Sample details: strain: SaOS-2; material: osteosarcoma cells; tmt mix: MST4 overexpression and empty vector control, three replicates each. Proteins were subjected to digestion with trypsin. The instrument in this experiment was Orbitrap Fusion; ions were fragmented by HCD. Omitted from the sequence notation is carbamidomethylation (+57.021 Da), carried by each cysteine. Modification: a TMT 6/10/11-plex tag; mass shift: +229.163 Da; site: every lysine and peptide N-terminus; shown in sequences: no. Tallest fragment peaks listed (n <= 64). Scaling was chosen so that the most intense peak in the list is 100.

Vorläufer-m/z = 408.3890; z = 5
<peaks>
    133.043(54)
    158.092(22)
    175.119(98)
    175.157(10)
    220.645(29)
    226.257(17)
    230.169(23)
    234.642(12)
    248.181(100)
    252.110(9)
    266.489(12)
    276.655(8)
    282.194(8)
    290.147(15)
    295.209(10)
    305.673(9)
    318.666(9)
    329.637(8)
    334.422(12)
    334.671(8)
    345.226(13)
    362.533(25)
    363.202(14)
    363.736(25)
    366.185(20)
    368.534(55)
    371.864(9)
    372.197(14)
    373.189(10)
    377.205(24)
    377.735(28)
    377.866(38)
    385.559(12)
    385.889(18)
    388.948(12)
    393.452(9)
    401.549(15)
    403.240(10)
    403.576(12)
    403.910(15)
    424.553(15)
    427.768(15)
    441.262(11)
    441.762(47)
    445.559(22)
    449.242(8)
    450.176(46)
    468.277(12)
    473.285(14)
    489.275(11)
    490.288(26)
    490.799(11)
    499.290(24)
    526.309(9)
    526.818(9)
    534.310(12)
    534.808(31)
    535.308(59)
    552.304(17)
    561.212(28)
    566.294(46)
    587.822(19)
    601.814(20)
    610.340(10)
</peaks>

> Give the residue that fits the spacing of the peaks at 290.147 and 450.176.
Gap 160.029: cysteine (C) with carbamidomethylation, residue mass 160.031.

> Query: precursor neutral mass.
The expression (m/z − 1.00728) × 5 evaluates to 2036.909 Da.

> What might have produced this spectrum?
THSGERPHACPECDR
Confidence: secure, 99%

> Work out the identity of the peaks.
imm(C(cam)) 133.043; y1-NH3 158.092; y1 175.119; tag ion 230.169; b2++ 234.642; y2 290.147; y5-H2O++ 329.637; b8+++ 377.866; b9+++ 401.549; b6++ 449.242; y3 450.176; b2 468.277; y4-H2O 561.212; b8++ 566.294; b9++ 601.814

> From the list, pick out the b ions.
b2, b6, b8 and b9.

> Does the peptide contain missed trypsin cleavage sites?
Zero missed sites.

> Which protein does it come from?
Zinc finger protein 48 (ZNF48, Q96MX3), residues 352 to 366.